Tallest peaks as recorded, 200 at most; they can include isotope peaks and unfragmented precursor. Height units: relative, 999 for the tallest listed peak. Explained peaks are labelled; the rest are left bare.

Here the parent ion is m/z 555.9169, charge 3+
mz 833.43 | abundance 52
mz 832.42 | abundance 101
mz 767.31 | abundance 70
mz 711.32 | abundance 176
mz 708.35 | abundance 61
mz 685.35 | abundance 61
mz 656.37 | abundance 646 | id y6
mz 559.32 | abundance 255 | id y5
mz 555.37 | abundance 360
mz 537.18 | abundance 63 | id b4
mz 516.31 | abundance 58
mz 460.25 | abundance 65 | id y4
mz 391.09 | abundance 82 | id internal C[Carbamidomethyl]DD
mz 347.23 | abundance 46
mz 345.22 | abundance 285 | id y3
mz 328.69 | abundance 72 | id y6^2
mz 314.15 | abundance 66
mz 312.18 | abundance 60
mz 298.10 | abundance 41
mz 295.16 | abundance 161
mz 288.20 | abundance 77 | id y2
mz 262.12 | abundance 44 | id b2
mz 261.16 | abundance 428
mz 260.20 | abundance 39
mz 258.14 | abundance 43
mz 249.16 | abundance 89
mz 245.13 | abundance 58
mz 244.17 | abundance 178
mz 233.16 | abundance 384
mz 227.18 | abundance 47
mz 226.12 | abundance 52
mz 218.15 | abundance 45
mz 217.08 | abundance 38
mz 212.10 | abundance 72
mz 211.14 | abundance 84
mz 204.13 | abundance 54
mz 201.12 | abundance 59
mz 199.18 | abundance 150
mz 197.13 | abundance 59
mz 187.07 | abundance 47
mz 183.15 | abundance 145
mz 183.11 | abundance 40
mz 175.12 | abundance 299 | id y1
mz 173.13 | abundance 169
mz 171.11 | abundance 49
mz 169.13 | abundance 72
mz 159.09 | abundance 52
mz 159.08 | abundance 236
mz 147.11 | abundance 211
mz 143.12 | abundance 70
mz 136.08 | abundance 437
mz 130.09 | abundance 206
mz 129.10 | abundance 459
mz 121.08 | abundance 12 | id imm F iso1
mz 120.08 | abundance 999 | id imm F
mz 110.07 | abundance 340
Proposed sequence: FNC[Carbamidomethyl]DDPNFPVDGLR (99%)
Formula: C72H104N20O24S
Calculated monoisotopic mass: 1664.7253 Da
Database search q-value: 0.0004
Observed mass: 1664.729 Da
Stretches of unproven order: F1-N2, C3-D4, D5-F8

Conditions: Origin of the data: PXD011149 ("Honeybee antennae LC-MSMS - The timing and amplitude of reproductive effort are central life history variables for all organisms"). Derived from Apis mellifera. Digestion was done with trypsin. Data acquired on Q Exactive.